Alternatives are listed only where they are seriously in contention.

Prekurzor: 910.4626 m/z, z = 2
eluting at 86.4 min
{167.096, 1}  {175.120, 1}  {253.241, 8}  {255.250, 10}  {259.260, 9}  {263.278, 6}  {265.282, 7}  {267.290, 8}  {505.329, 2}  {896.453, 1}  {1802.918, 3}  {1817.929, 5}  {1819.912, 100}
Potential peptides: {"[TMTpro]-LSPPNSSSSSFSYR": "60%", "none of these": "40%"}
Measured neutral mass: 1818.911 Da
Assignments: {"175.120": "y1", "505.329": "b2", "1819.912": "parent"}

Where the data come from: In terms of species, the sample is from Cricetulus griseus. The sample: run type: fraction series; strain: CHO-K1 GS; material: cells; extract: tryptic peptides, high pH reversed-phase fraction; fraction: fraction 3. The digest was prepared with trypsin. Data acquired on timsTOF Pro.